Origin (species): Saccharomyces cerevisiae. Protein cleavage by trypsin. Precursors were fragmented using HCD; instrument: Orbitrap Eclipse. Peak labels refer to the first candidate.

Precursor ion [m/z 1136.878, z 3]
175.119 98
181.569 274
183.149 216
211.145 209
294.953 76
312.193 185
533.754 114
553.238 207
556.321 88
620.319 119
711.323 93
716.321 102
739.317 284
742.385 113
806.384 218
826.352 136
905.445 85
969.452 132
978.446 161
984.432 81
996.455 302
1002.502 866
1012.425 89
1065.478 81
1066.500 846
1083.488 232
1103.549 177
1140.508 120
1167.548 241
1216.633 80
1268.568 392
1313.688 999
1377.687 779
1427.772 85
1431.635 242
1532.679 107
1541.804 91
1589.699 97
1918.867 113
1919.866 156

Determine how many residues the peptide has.
Residues: 30.

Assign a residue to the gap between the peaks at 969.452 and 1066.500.
Between the peaks lies a gap of 97.048, matching proline (P), for which the residue mass is 97.053.

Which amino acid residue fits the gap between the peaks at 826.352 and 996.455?
They sit 170.103 apart, and that matches lysine (K) with acetylation (residue mass 170.106).

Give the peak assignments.
175.119 [y1 +R] | 620.319 [y5] | 806.384 [y7 +GE] | 969.452 [y8 +Y] | 1066.500 [y9 +P] | 533.754 [y9++] | 1167.548 [y10 +T] | 1377.687 [y12 +PL] | 553.238 [b5] | 739.317 [b6 +W] | 826.352 [b7 +S] | 996.455 [b8 +K(ac)] | 1083.488 [b9 +S] | 1140.508 [b10 +G] | 1268.568 [b11 +Q] | 1431.635 [b12 +Y] | 716.321 [b12++] | 1532.679 [b13 +T] | 1589.699 [b14 +G] | 1918.867 [b17 +LTD] | 556.321 [y5-CH4SO] | 742.385 [y7-CH4SO] | 905.445 [y8-CH4SO] | 1002.502 [y9-CH4SO] | 1103.549 [y10-CH4SO] | 1216.633 [y11-CH4SO] | 1313.688 [y12-CH4SO] | 1541.804 [y14-CH4SO] | 978.446 [b8-H2O] | 1065.478 [b9-H2O] | 711.323 [a6] | 183.149 [internal-LP-CO] | 211.145 [internal-LP] | 312.193 [internal-PLT] | 1919.866 [b17 isotope]

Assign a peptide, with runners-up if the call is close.
  HGQTEWSK(ac)SGQYTGLTDLPLTPYGEGQM(ox)LR | very strong

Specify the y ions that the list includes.
y1, y5, y7, y8, y9, y10 and y12.